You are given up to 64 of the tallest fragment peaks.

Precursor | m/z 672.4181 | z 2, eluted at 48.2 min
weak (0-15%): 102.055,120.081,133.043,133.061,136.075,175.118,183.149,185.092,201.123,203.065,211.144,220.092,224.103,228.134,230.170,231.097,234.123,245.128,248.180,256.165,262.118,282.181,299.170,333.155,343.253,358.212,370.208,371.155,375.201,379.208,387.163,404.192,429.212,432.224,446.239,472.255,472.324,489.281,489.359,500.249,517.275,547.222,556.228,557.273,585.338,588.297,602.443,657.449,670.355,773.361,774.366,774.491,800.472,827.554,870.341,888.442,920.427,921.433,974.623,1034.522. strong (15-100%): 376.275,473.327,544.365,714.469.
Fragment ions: 376.28 (y1) | 473.33 (y2) | 544.37 (y3) | 657.45 (y4) | 714.47 (y5) | 827.55 (y6) | 974.62 (y7) | 256.17 (b3) | 370.21 (b4) | 517.28 (b5) | 800.47 (b8) | 500.25 (b5-17) | 670.36 (b7-17) | 489.28 (a5) | 228.13 (int(IN)) | 234.12 (int(NF-28)) | 262.12 (int(NF)) | 282.18 (int(LAP)) | 299.17 (int(AIN)) | 375.20 (int(INF)) | 432.22 (int(NFLG)) | 446.24 (int(AINF)) | 120.08 (immonium F) | 230.17 (tag ion)
Matches:
1) AAINFLGLAPK[TMT6plex] | 0.99
Elemental formula: C61[13C]4H107N14[15N]O15 | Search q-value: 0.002 | Protein match: Transcription termination/antitermination protein NusA (nusA, A0A6P1ZGN3) | Organism: Oceanidesulfovibrio marinus | Measured neutral mass: 1342.822 Da

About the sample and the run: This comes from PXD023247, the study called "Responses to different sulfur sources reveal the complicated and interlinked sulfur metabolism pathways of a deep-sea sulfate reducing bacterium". Source species: Oceanidesulfovibrio marinus. The sample: run type: fraction series; strain: CS1; material: cells. Proteolysis was carried out with trypsin. The instrument in this experiment was Q Exactive Plus; ions were fragmented by HCD.